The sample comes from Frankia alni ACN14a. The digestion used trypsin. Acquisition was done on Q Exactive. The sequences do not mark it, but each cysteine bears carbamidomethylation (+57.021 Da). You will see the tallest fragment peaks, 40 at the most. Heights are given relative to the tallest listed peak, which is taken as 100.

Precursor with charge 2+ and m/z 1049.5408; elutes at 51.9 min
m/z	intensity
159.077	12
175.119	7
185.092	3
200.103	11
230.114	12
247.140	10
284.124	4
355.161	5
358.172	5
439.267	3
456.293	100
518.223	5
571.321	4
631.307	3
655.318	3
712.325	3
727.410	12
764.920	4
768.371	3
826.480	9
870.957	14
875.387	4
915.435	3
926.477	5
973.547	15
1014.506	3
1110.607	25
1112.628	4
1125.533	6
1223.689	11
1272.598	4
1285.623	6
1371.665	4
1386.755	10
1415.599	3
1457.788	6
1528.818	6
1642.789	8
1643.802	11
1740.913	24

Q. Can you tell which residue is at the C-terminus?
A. Arginine, i.e. R.

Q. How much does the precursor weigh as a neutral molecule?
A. 2097.067 Da, obtained as 2 × (m/z − 1.00728).

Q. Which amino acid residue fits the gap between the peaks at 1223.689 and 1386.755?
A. Gap 163.066: tyrosine (Y), residue mass 163.063.

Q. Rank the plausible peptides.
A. SAAQPDAAYIHFVGVDPALR - 99%

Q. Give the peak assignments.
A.
- 159.077: b_2
- 175.119: y_1
- 200.103: internal AQ
- 230.114: b_3
- 284.124: internal PDA
- 355.161: internal PDAA
- 358.172: b_4
- 439.267: y_4-NH3
- 456.293: y_4
- 518.223: internal PDAAY
- 571.321: y_5
- 631.307: internal PDAAYI
- 712.325: b_8
- 727.410: y_7
- 764.920: y_14++
- 826.480: y_8
- 870.957: y_16++
- 875.387: b_9
- 926.477: y_17-NH3++
- 973.547: y_9
- 1110.607: y_10
- 1125.533: b_11
- 1223.689: y_11
- 1272.598: b_12
- 1371.665: b_13
- 1386.755: y_12
- 1457.788: y_13
- 1528.818: y_14
- 1642.789: b_16
- 1643.802: b_16 isotope
- 1740.913: y_16

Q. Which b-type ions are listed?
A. b2, b3, b4, b8, b9, b11, b12, b13 and b16.

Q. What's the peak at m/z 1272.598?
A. It is b_12 at m/z 1272.598: the first 12 residues (SAAQPDAAYIHF), charge 1+.

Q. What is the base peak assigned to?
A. m/z 456.293 corresponds to y_4, i.e. the last 4 residues (PALR), charge 1+.